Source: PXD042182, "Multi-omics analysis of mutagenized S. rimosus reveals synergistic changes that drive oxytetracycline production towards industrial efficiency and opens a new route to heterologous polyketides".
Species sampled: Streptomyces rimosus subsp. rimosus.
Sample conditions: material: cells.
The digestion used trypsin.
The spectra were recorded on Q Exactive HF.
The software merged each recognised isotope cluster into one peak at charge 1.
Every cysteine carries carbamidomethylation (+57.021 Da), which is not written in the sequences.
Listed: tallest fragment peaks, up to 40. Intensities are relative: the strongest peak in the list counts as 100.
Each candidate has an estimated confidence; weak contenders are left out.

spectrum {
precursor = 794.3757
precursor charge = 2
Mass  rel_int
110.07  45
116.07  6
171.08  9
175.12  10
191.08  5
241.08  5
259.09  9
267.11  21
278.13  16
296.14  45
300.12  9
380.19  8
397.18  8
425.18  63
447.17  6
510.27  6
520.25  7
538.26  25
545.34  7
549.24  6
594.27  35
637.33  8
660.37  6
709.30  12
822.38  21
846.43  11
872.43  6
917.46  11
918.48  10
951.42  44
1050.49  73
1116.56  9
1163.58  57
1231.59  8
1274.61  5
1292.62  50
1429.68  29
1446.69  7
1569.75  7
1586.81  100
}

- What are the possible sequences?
    SAHEIVELDTCTGR: firm

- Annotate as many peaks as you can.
  175.12 y1 +R | 594.27 y5 | 709.30 y6 +D | 822.38 y7 +L | 951.42 y8 +E | 1050.49 y9 +V | 1163.58 y10 +I | 1292.62 y11 +E | 1429.68 y12 +H | 296.14 b3 +SAH | 425.18 b4 +E | 538.26 b5 +I | 637.33 b6 +V | 1274.61 y11-H2O | 278.13 b3-H2O | 397.18 a4 | 510.27 a5 | 267.11 int HE | 380.19 int HEI | 110.07 imm. H

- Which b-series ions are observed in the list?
  b3, b4, b5 and b6.

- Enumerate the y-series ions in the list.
  y1, y5, y6, y7, y8, y9, y10, y11 and y12.

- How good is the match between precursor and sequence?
  Theory gives m/z 794.3752; the error is then +0.6 ppm.